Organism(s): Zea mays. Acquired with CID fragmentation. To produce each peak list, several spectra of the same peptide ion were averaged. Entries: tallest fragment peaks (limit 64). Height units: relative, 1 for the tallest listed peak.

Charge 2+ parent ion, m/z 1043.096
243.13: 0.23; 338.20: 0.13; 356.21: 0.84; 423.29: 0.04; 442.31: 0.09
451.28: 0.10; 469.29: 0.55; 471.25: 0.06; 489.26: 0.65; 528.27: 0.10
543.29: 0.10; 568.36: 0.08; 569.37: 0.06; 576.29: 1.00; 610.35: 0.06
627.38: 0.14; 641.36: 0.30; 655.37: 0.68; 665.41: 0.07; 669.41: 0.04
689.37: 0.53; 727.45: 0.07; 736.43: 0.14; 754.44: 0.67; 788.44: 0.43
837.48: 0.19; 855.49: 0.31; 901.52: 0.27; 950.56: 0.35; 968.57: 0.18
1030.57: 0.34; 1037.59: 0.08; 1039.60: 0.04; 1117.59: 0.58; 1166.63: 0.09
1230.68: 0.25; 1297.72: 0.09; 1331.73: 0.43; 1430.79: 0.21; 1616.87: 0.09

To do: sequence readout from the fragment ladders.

The uncharged mass of the precursor at m/z 1043.096 (2+) is 2084.177 Da.

y series, reading in from the C-terminus, initial value water plus a proton (19.018):
y 489.26: +470.24 = an open gap
y 576.29: +87.03 = S
y 689.37: +113.08 = L/I
y 788.44: +99.07 = V
y 901.52: +113.08 = L/I
y 1030.57: +129.05 = E
y 1117.59: +87.02 = S
y 1230.68: +113.09 = L/I
y 1331.73: +101.05 = T
y 1430.79: +99.06 = V
y 1616.87: +186.08 = W
How far from the last y ion to MH+? 468.31 = an open gap

b series (read from the N-terminus; start 1.007, a proton):
b2 243.13: +242.12 = a gap consistent with E + L/I, or K + N
b3 356.21: +113.08 = L/I
b4 469.29: +113.08 = L/I
b5 655.37: +186.08 = W
b6 754.44: +99.07 = V
b7 855.49: +101.05 = T
b8 968.57: +113.08 = L/I
b 1297.72: +329.15 = an open gap

Sequence with mass gaps: (242.12 Da)LLWVTLSELVLS(470.24 Da). Read L as L or I.

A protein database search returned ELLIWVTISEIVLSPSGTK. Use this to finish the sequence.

- EL: calculated 242.127, observed 242.12
- PSGTK: calculated 470.249, observed 470.24
Its calculated mass is 2084.177 Da, and the precursor gives 2084.177.

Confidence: 99%
Matched peaks: 576.29: y6; 356.21: b3; 655.37: b5; 754.44: b6; 489.26: y5; 1117.59: y11; 469.29: b4; 689.37: y7; 788.44: y8; 1331.73: y13; 950.56: b8-H2O; 1030.57: y10; 855.49: b7; 901.52: y9; 1230.68: y12; 243.13: b2; 1430.79: y14; 837.48: b7-H2O; 968.57: b8; 627.38: a5; 736.43: b6-H2O; 338.20: b3-H2O; 451.28: b4-H2O; 1297.72: b11; 1166.63: b10-H2O; 1616.87: y15; 1037.59: b9-H2O; 471.25: y5-H2O